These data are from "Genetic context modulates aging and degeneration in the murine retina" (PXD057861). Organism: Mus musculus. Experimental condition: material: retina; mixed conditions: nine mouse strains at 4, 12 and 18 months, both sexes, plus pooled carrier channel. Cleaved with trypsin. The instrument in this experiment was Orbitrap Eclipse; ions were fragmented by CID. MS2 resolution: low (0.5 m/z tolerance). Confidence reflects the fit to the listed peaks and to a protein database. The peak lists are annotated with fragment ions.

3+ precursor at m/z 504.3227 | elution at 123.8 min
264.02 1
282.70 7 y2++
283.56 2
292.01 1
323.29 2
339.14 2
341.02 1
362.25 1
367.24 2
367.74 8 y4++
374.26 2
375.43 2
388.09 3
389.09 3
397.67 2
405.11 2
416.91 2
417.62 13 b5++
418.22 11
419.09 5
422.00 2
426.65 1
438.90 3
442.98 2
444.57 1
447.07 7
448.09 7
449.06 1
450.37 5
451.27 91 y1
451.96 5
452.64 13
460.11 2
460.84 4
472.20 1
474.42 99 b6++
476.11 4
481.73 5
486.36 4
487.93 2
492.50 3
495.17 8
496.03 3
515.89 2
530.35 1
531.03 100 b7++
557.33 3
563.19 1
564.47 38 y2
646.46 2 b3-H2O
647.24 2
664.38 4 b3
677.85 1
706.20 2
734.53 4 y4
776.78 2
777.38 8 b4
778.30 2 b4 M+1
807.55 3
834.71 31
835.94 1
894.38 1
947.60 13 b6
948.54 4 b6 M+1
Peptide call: [TMTpro]-MDLIGLLK[TMTpro]
Estimated confidence: 0.40
Competing matches: [TMTpro]-MEVLGLLK[TMTpro] (prob. 0.35)